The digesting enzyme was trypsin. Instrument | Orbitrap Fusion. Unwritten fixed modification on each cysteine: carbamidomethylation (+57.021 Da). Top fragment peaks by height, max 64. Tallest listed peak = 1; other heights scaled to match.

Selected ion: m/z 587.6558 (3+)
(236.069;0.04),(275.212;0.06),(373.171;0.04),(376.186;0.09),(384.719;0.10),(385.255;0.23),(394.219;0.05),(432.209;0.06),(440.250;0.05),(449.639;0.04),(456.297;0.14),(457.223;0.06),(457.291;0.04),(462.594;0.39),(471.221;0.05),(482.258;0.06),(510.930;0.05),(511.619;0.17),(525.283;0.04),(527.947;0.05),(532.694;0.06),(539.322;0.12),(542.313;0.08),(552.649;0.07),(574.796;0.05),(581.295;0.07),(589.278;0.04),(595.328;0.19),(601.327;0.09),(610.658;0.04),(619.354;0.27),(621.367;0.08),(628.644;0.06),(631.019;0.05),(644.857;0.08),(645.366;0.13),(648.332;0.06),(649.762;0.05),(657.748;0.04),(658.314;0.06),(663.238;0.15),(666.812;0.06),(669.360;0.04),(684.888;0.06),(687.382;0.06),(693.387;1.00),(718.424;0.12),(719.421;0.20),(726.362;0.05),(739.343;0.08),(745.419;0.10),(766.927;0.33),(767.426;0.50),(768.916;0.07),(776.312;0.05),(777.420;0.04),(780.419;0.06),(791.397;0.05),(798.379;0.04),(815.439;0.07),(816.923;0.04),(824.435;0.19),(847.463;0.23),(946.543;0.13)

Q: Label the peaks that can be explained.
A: {"385.255": "y(3)", "456.297": "y(4)", "619.354": "y(5)", "718.424": "y(6)", "847.463": "y(7)", "946.543": "y(8)", "595.328": "y(10)++", "644.857": "y(11)++", "693.387": "y(12)++", "462.594": "y(12)+++", "766.927": "y(13)++", "511.619": "y(13)+++", "824.435": "y(14)++", "376.186": "b(3)", "815.439": "b(7)", "684.888": "y(12)-NH3++", "440.250": "int. PVDK", "767.426": "y(13)++ 13C"}

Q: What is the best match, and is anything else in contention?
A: {"LDFPVDKVEVYAPIR": "almost certain, 99%"}